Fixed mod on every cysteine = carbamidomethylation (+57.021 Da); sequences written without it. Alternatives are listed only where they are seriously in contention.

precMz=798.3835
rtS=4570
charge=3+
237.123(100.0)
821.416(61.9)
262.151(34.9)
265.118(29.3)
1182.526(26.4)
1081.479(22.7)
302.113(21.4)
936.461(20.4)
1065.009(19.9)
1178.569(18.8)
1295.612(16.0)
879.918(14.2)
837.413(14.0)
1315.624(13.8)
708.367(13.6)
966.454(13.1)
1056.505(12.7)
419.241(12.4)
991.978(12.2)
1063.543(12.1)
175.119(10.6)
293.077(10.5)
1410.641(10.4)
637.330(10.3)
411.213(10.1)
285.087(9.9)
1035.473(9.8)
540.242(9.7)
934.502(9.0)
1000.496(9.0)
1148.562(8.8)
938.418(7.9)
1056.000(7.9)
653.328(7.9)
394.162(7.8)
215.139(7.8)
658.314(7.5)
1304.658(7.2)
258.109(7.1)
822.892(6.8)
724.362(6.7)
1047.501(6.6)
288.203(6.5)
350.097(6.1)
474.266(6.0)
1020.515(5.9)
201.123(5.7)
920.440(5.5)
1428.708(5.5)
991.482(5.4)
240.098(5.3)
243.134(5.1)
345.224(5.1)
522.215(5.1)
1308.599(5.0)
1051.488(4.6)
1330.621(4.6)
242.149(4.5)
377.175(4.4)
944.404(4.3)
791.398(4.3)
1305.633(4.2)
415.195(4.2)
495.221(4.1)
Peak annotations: 175.12 -> y1 +R, 262.15 -> y2 +S, 377.18 -> y3 +D, 540.24 -> y4 +Y, 653.33 -> y5 +L, 724.36 -> y6 +A, 821.42 -> y7 +P, 411.21 -> y7++, 934.50 -> y8 +L, 1063.54 -> y9 +E, 1178.57 -> y10 +D, 1315.62 -> y11 +H, 658.31 -> y11++, 1428.71 -> y12 +L, 822.89 -> y14++ +SE, 879.92 -> y15++ +N, 936.46 -> y16++ +L, 1000.50 -> y17++ +Q, 1065.01 -> y18++ +E, 265.12 -> b2 +TY, 394.16 -> b3 +E, 522.22 -> b4 +Q, 991.48 -> y17-H2O++, 991.98 -> y17-NH3++, 1056.00 -> y18-H2O++, 1056.51 -> y18-NH3++, 237.12 -> a2, 215.14 -> int(EL-CO), 240.10 -> int(EQ-H2O), 242.15 -> int(QL), 243.13 -> int(EL), 258.11 -> int(EQ), 495.22 -> int(ELHD)
Potential peptides:
1. TYEQLNSELHDELPALYDSR [99%]
Modified residues: none
Monoisotopic mass: 2392.1183 Da
Explained intensity: 63%
Bonds covered: 17 of 19
Neutral mass: 2392.129 Da

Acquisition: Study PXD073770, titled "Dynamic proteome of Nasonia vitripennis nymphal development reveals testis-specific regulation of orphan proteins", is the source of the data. Source species: Nasonia vitripennis. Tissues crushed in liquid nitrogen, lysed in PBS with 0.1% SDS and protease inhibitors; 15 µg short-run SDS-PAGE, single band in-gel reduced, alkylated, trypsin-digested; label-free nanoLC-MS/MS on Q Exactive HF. Cleavage enzyme: trypsin. Recorded on Q Exactive HF.